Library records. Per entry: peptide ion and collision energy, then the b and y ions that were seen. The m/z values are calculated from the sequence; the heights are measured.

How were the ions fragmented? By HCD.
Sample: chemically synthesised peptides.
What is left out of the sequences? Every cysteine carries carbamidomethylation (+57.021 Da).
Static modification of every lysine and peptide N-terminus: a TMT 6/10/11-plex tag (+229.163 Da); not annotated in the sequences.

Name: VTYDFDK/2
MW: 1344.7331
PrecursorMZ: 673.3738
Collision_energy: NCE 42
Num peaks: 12
329.2386 679 b1+
376.2757 999 y1+
430.2863 320 b2+
491.3027 140 y2+
593.3496 70 b3+
638.3711 270 y3+
708.3766 370 b4+
753.3980 100 y4+
855.4450 30 b5+
916.4614 60 y5+
970.4719 100 b6+
1017.5090 90 y6+

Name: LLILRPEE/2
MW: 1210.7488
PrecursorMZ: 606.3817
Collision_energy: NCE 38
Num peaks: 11
343.2543 699 b1+
374.1558 739 y3+
419.8074 859 b5++
456.3383 649 b2+
530.2569 130 y4+
532.8551 500 b7++
569.4224 999 b3+
643.3409 130 y5+
682.5065 360 b4+
756.4250 320 y6+
869.5091 749 y7+

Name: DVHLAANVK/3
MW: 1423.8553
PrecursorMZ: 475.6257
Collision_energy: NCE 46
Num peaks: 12
291.1659 340 b3++
345.1971 879 b1+
347.7079 50 b4++
376.2757 320 y1+
383.2265 20 b5++
444.2656 999 b2+
475.3441 120 y2+
581.3245 460 b3+
589.3871 70 y3+
660.4242 70 y4+
694.4086 10 b4+
731.4613 40 y5+

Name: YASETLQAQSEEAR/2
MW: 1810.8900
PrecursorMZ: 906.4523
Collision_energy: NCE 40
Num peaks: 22
175.1190 909 y1+
246.1561 799 y2+
375.1987 310 y3+
393.2336 999 b1+
464.2707 509 b2+
504.2412 120 y4+
551.3027 280 b3+
591.2733 140 y5+
680.3453 639 b4+
719.3318 130 y6+
781.3929 879 b5+
790.3690 210 y7+
894.4770 450 b6+
918.4276 170 y8+
1022.5356 370 b7+
1031.5116 200 y9+
1093.5728 150 b8+
1132.5593 310 y10+
1221.6312 50 b9+
1261.6019 90 y11+
1348.6339 240 y12+
1419.6710 320 y13+

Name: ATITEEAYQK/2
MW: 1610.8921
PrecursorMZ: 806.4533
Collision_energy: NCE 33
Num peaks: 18
301.2073 999 b1+
376.2757 889 y1+
402.2550 909 b2+
504.3343 490 y2+
515.3391 529 b3+
616.3867 260 b4+
667.3976 350 y3+
738.4348 350 y4+
745.4293 260 b5+
867.4774 210 y5+
874.4719 320 b6+
945.5090 300 b7+
996.5200 140 y6+
1097.5676 320 y7+
1108.5724 160 b8+
1210.6517 120 y8+
1236.6310 100 b9+
1311.6993 130 y9+

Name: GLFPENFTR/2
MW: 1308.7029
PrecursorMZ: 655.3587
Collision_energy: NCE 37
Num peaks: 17
175.1190 529 y1+
276.1666 70 y2+
287.1917 290 b1+
382.1903 10 y6++
400.2757 529 b2+
423.2350 70 y3+
537.2780 370 y4+
547.3442 999 b3+
644.3969 20 b4+
666.3206 30 y5+
763.3734 430 y6+
773.4395 380 b5+
887.4824 430 b6+
910.4418 230 y7+
1023.5258 100 y8+
1034.5509 100 b7+
1135.5985 140 b8+

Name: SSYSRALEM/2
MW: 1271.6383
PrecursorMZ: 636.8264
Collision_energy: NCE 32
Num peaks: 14
150.0583 70 y1+
279.1009 60 y2+
317.2022 80 b1+
404.2343 60 b2+
405.7190 290 b5++
441.2375 90 b6++
497.7796 420 b7++
562.3009 999 b8++
567.2976 230 b3+
619.3232 50 y5+
654.3297 110 b4+
869.4186 80 y7+
956.4506 250 y8+
1123.5945 30 b8+

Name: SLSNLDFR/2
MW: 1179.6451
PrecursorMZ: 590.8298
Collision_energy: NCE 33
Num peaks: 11
175.1190 70 y1+
317.2022 50 b1+
322.1874 999 y2+
430.2863 40 b2+
517.3184 30 b3+
631.3613 60 b4+
744.4453 30 b5+
751.3734 10 y6+
859.4723 430 b6+
864.4574 10 y7+
1006.5406 10 b7+

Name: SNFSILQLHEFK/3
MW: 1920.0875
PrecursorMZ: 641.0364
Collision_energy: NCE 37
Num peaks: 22
317.2022 40 b1+
376.2757 360 y1+
395.2265 480 y4++
431.2452 90 b2+
451.7685 60 y5++
515.7978 20 y6++
523.3442 899 y2+
572.3398 40 y7++
578.3136 200 b3+
652.3867 999 y3+
665.3456 659 b4+
672.3979 10 y9++
699.8826 90 b10++
773.4168 20 b11++
778.4297 979 b5+
789.4457 689 y4+
891.5137 549 b6+
902.5297 210 y5+
1019.5723 559 b7+
1030.5883 80 y6+
1132.6564 210 b8+
1143.6724 40 y7+

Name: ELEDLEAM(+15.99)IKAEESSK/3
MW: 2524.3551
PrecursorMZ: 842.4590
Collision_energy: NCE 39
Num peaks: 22
359.2128 619 b1+
376.2757 569 y1+
463.3078 200 y2+
472.2969 310 b2+
550.3398 350 y3+
601.3395 300 b3+
618.8636 270 y7++
675.4056 250 y8++
679.3824 270 y4+
716.3664 999 b4+
784.4419 100 y10++
808.4250 240 y5+
823.9574 110 b10++
829.4504 280 b5+
848.9632 50 y11++
859.4760 30 b11++
879.4621 500 y6+
905.5052 70 y12++
958.4930 370 b6+
1029.5302 170 b7+
1236.7200 70 y7+
1289.6497 40 b9+